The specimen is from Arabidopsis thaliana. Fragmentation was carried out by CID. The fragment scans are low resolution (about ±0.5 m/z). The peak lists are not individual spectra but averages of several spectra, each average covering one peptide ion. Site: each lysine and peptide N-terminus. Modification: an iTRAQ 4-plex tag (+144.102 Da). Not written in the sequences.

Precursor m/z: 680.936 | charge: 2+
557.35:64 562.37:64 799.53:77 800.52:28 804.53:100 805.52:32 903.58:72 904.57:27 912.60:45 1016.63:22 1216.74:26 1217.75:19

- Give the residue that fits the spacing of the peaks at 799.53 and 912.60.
  The gap amounts to 113.07; the matching residue is leucine or isoleucine (L/I) at residue mass 113.08.

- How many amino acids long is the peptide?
  10 residues long.

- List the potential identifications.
  SLLVELISAK
Posterior probability: 0.99

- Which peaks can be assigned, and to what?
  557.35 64 b4
562.37 64 y4
799.53 77 b6
800.52 28 b6 M+1
804.53 100 y6
805.52 32 y6 M+1
903.58 72 y7
904.57 27 y7 M+1
912.60 45 b7
1016.63 22 y8
1216.74 26 n/a
1217.75 19 n/a

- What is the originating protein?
  Lipoxygenase 2, chloroplastic (LOX2, P38418), residues 105 to 114.